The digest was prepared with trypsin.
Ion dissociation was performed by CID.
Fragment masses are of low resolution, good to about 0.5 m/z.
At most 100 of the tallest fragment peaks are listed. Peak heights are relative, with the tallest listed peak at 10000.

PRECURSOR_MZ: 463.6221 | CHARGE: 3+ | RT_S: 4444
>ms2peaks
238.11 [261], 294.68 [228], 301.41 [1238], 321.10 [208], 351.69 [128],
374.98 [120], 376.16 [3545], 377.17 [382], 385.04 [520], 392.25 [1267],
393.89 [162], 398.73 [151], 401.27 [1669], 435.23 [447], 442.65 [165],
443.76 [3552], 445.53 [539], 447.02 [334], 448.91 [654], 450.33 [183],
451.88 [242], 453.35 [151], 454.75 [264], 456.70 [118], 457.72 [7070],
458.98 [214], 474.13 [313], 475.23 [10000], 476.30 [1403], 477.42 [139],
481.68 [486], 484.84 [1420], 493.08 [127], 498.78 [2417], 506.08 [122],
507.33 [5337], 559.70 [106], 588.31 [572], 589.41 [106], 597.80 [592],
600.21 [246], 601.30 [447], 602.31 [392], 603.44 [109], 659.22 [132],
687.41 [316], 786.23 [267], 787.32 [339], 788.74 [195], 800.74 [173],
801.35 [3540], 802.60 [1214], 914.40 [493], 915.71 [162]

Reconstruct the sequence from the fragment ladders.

Neutral precursor mass: 1387.844 Da, from m/z 463.6221 at charge 3+.

For the y series, read from the C-terminus and start from water plus a proton (19.018):
y1 376.16: +357.14 = K(+229.16)
y2 475.23: +99.07 = V
y3 588.31: +113.08 = L/I
Step from the last y ion to MH+: 800.54 = an unread stretch

From the N-terminus, the b series, with one proton (1.007) as its origin:
b(n) 600.21: +599.20 = an unread stretch
b(n) 687.41: +87.20 = S
b(n) 801.35: +113.94 = N
b(n) 914.40: +113.05 = L/I
Last b ion to whole peptide (MH+, less water): 456.44 = tentatively K(+229.16) + V, order unknown

That gives [gap 599.20]SNLVK(tmt); these steps do not settle the rest. L is written for L/I.

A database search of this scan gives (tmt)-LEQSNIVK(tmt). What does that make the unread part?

(tmt)-LEQ accounts for the 599.20 gap (calc. 599.348).
Whole peptide: calculated 1387.844 Da, measured 1387.844.

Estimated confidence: 98%
Peaks accounted for:
475.23,y2
507.33,b7^2
376.16,y1
801.35,b5
498.78,b7-H2O^2 or b7-NH3^2
401.27,b5^2
476.30,y2 M+1
392.25,b5-H2O^2
588.31,y3
914.40,b6
377.17,y1 M+1
687.41,b4
238.11,y2^2
600.21,b3
294.68,y3^2
589.41,y3 M+1